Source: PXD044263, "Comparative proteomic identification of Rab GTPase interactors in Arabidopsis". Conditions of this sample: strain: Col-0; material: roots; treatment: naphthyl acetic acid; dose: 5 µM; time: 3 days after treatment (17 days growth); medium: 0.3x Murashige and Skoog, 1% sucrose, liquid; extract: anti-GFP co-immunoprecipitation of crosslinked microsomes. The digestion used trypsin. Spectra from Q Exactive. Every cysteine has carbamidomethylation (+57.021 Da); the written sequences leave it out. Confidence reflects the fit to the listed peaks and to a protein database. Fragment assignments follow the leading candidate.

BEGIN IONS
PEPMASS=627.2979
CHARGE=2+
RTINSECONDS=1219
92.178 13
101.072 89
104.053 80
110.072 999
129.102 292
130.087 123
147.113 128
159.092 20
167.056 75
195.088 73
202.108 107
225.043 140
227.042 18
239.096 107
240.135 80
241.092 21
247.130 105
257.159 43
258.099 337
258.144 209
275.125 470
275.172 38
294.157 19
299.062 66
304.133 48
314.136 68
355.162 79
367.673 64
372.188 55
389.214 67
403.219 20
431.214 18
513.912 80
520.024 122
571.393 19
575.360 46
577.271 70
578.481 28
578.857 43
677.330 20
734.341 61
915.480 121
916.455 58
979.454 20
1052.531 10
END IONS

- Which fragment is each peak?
  147.11 y1 +K; 275.17 y2 +Q; 389.21 y3 +N; 577.27 y5 +GM; 979.45 y9; 275.13 b2 +HH; 431.21 b4 +GV; 677.33 b6 +M(+15.99)V; 734.34 b7 +G; 367.67 b7^2+; 129.10 y1-H2O; 130.09 y1-NH3; 257.16 y2-H2O; 258.14 y2-NH3; 372.19 y3-NH3; 1052.53 y10-CH4SO; 314.14 b3-H2O; 247.13 a2; 403.22 a4; 195.09 internal-HG; 294.16 internal-HGV; 304.13 internal-GVM(+15.99); 101.07 Imm-Q; 104.05 Imm-M; 110.07 Imm-H

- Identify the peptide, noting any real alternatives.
  1. HHGVM(+15.99)VGMNQK, 99%

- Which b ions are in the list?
  b2, b4, b6 and b7.